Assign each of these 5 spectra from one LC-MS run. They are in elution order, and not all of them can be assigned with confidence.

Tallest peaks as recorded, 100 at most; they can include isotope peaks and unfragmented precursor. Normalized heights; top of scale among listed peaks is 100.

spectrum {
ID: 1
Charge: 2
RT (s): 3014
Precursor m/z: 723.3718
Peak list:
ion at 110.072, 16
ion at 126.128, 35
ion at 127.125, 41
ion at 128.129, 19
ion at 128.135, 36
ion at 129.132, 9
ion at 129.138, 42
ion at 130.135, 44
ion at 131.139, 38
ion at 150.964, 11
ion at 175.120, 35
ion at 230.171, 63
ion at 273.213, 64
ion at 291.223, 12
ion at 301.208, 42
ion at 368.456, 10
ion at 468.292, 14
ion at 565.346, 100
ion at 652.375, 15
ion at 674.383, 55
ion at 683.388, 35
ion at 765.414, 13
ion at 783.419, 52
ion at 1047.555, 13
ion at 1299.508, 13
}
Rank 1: [TMT6plex]-APQTS[Phospho]SPPPVR
Match probability: 0.65
Close rivals: [TMT6plex]-APQTSS[Phospho]PPPVR 0.15; [TMT6plex]-APQT[Phospho]SSPPPVR 0.15
Same sequence; the site is what is uncertain.
Organism: Mus musculus
Fragment assignments for the first candidate:
175.12	y1 +R
468.29	y4 +PPV
565.35	y5 +P
652.38	y6 +S
301.21	b1 +[TMT6plex]-A
1047.56	y10-H3PO4
783.42	b6-H3PO4
273.21	a1
674.38	prec-H3PO4^2+
230.17	whole tag
126.13	reporter
127.13	reporter
128.13	reporter
128.14	reporter
129.13	reporter
129.14	reporter
130.14	reporter
131.14	reporter

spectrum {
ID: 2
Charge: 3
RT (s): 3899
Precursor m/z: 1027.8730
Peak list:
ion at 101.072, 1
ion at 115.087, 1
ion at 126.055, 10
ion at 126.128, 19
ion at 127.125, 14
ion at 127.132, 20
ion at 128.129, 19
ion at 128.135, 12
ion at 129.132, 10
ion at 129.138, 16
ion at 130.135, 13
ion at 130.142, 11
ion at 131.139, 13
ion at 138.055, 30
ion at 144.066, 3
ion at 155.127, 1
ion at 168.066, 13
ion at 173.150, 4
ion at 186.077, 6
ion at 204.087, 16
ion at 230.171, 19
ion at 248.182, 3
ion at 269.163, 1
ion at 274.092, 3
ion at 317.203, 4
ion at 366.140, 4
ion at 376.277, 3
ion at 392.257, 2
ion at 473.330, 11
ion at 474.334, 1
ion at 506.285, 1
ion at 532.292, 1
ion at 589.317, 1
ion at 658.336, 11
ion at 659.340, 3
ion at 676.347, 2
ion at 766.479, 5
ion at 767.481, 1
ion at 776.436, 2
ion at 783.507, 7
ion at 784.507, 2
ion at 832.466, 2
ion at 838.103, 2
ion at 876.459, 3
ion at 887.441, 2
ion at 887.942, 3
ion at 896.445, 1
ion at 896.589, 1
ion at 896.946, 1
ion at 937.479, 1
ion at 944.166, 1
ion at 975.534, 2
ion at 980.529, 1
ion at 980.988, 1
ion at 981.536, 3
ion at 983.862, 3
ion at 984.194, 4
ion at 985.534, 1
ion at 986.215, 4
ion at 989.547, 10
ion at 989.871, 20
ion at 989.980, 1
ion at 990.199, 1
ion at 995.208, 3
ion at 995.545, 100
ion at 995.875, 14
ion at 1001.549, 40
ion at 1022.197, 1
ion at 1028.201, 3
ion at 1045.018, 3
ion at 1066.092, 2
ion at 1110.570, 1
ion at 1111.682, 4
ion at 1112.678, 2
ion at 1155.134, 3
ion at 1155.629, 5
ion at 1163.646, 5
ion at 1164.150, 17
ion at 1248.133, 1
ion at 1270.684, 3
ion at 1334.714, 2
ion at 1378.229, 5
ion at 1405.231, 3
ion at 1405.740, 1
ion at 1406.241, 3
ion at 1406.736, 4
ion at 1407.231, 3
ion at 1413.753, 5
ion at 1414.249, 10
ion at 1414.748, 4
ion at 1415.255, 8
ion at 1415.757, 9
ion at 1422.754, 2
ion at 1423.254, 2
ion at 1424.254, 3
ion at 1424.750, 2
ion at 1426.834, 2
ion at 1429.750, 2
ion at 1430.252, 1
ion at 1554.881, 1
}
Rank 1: [TMT6plex]-SQSGS[Phospho]PVRYQQETNVSQLPGRPK[TMT6plex]
Match probability: 0.99
PTMs: a TMT 6/10/11-plex tag on the N-terminus, phosphorylation on S5 and a TMT 6/10/11-plex tag on K23
Elemental formula: C123[13C]8H216N37[15N]2O44P
Theoretical neutral mass: 3080.5810 Da
Organism: Mus musculus
Fragment assignments:
376.28	y1 +K[TMT6plex]
473.33	y2 +P
783.51	y5 +PGR
392.26	y5^2+
896.59	y6 +L
1111.68	y8 +SQ
1554.88	y12
1163.65	y18^2+
317.20	b1 +[TMT6plex]-S
532.29	b3 +QS
589.32	b4 +G
766.48	y5-NH3
1155.13	y18-NH3^2+
658.34	b5-H3PO4
1429.75	b11-H3PO4
887.44	b14-H3PO4^2+
995.21	prec-H3PO4^3+
1022.20	prec-NH3^3+
101.07	Imm-Q
230.17	whole tag
126.13	reporter
127.13	reporter
127.13	reporter
128.13	reporter
128.14	reporter
129.13	reporter
129.14	reporter
130.14	reporter
130.14	reporter
131.14	reporter
474.33	y2 13C
659.34	b5-H3PO4 13C
767.48	y5-NH3 13C
784.51	y5 13C
887.94	b14-H3PO4^2+ 13C
1112.68	y8 13C
1155.63	y18-NH3^2+ 13C

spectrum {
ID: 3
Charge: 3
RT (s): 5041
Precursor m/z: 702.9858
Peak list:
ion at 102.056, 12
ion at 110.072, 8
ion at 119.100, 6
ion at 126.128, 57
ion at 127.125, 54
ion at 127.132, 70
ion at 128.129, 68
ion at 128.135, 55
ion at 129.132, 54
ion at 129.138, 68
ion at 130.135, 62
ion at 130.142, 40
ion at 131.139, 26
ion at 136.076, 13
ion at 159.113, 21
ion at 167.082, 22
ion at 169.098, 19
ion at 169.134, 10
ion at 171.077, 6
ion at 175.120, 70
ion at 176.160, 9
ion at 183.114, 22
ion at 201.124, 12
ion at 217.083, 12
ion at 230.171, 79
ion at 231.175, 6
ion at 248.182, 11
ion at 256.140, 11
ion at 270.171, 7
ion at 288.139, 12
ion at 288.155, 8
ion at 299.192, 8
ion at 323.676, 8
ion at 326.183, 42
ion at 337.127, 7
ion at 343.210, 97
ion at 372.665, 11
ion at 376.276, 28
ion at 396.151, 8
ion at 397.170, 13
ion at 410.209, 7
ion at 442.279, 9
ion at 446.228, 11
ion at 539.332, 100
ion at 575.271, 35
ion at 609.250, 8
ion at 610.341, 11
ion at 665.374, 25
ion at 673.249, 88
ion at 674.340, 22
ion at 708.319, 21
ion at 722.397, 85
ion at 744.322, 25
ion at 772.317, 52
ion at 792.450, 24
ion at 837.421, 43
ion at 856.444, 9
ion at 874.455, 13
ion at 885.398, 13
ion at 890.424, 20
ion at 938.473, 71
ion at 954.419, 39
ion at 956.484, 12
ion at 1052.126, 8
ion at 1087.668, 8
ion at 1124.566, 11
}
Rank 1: [TMT6plex]-S[Phospho]M[Oxidation]EVLSVTDGGS[Phospho]PVPAR
Match probability: 0.99
PTMs: a TMT 6/10/11-plex tag on the N-terminus, phosphorylation on S1, oxidation on M2 and phosphorylation on S12
Elemental formula: C79[13C]4H142N21[15N]O35P2S
Theoretical neutral mass: 2105.9308 Da
Organism: Mus musculus
Fragment assignments:
175.12	y1 +R
343.21	y3 +PA
442.28	y4 +V
539.33	y5 +P
270.17	y5^2+
397.17	b1 +[TMT6plex]-S[Phospho]
673.25	b3 +M[Oxidation]E
772.32	b4 +V
885.40	b5 +L
326.18	y3-NH3
665.37	y7-H3PO4
722.40	y8-H3PO4
837.42	y9-H3PO4
938.47	y10-H3PO4
1124.57	y12-H3PO4
446.23	b2-H3PO4
575.27	b3-H3PO4
609.25	b3-CH4SO
674.34	b4-H3PO4
708.32	b4-CH4SO
874.46	b6-H3PO4
954.42	b6-H2O
744.32	a4
169.10	internal PA
183.11	internal LS-H2O
201.12	internal LS
217.08	internal TD
288.16	internal SVT
102.06	Imm-E
230.17	whole tag
126.13	reporter
127.13	reporter
127.13	reporter
128.13	reporter
128.14	reporter
129.13	reporter
129.14	reporter
130.14	reporter
130.14	reporter
131.14	reporter
231.18	whole tag 13C

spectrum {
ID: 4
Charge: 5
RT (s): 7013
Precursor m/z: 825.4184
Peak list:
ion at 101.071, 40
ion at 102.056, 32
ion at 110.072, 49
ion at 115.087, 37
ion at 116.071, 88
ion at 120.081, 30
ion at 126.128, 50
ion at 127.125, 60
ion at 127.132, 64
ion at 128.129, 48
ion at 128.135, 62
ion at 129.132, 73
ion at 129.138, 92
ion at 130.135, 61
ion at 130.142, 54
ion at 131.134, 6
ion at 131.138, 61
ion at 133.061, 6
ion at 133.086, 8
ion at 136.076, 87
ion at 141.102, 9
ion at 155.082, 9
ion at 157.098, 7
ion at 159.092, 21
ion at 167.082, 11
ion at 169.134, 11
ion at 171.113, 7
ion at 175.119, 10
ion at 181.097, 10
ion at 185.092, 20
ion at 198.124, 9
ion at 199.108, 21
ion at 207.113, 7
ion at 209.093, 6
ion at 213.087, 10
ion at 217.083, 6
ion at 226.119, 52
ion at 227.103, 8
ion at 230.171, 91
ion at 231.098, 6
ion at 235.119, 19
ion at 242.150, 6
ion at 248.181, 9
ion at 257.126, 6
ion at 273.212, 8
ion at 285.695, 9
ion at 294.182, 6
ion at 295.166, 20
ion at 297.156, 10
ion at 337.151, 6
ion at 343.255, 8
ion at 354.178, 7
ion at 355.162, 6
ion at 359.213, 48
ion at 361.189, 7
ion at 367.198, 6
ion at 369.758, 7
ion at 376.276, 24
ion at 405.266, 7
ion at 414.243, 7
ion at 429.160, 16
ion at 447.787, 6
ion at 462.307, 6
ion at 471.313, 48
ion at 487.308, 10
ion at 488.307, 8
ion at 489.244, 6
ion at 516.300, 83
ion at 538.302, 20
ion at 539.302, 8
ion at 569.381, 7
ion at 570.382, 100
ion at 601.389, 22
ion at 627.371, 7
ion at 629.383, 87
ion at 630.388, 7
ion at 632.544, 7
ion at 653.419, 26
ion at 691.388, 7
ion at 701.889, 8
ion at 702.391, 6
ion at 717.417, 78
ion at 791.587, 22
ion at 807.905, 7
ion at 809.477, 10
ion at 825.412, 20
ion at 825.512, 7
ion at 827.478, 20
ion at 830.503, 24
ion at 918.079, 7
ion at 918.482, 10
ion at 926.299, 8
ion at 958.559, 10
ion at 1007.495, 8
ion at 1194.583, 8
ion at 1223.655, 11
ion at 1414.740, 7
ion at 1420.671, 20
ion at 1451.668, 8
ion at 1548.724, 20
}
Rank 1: [TMT6plex]-LQVM[Oxidation]IQPS[Phospho]EDIVRPENGPEQPQAGSSASK[TMT6plex]EAYI
Match probability: 0.20
Close rivals: [TMT6plex]-LQVM[Oxidation]IQPSEDIVRPENGPEQPQAGSSAS[Phospho]K[TMT6plex]EAYI 0.15; [TMT6plex]-LQVM[Oxidation]IQPSEDIVRPENGPEQPQAGSS[Phospho]ASK[TMT6plex]EAYI 0.10; [TMT6plex]-LQVM[Oxidation]IQPSEDIVRPENGPEQPQAGS[Phospho]SASK[TMT6plex]EAYI 0.10; something else 0.45
Same sequence; the site is what is uncertain.
Fragment assignments for the first candidate:
295.17	y2 +YI
343.26	b1 +[TMT6plex]-L
471.31	b2 +Q
570.38	b3 +V
717.42	b4 +M[Oxidation]
830.50	b5 +I
958.56	b6 +Q
1223.66	y10-H2O
653.42	b4-CH4SO
1548.72	b26-NH3^2+
825.41	prec^5+
257.13	internal QAG
297.16	internal PQA
337.15	internal PEQ-H2O
354.18	internal QPQ
355.16	internal PEQ
101.07	Imm-Q
102.06	Imm-E
136.08	Imm-Y
230.17	whole tag
126.13	reporter
127.13	reporter
127.13	reporter
128.13	reporter
128.14	reporter
129.13	reporter
129.14	reporter
130.14	reporter
130.14	reporter
131.13	reporter
131.14	reporter

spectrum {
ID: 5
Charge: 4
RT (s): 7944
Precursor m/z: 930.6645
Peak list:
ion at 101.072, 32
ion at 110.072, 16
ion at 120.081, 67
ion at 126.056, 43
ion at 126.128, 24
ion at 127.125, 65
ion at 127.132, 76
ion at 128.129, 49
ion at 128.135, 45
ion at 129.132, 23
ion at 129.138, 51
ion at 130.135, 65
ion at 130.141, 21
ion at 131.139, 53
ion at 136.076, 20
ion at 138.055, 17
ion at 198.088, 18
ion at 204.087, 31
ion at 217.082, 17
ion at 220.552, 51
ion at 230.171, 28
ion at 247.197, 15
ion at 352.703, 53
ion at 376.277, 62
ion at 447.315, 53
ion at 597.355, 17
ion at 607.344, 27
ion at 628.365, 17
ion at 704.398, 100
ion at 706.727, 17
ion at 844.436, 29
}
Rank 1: [TMT6plex]-EGTQQAS[Phospho]EGYFSQSQEEEFAQSEEPC[Carbamidomethyl]AK[TMT6plex]
Match probability: 0.15
Close rivals: [TMT6plex]-EGTQQASEGYFSQSQEEEFAQS[Phospho]EEPC[Carbamidomethyl]AK[TMT6plex] 0.15; [TMT6plex]-EGTQQASEGYFS[Phospho]QSQEEEFAQSEEPC[Carbamidomethyl]AK[TMT6plex] 0.10; [TMT6plex]-EGTQQASEGYFSQS[Phospho]QEEEFAQSEEPC[Carbamidomethyl]AK[TMT6plex] 0.10; something else 0.50
Same sequence; the site is what is uncertain.
Fragment assignments for the first candidate:
376.28	y1 +K[TMT6plex]
447.32	y2 +A
607.34	y3 +C[Carbamidomethyl]
704.40	y4 +P
352.70	y4^2+
844.44	b6
217.08	internal SE
101.07	Imm-Q
120.08	Imm-F
136.08	Imm-Y
230.17	whole tag
126.13	reporter
127.13	reporter
127.13	reporter
128.13	reporter
128.14	reporter
129.13	reporter
129.14	reporter
130.14	reporter
130.14	reporter
131.14	reporter

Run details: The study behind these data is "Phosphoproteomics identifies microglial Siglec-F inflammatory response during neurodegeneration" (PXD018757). Material from Mus musculus was analysed. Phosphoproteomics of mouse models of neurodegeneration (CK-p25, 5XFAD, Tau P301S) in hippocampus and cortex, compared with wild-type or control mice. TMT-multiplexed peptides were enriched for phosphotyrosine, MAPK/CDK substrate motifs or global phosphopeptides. Sample details: method: TMT labelled, phosphopeptide enrichment, LC-MS/MS. Protease used: trypsin. The method of fragmentation was HCD.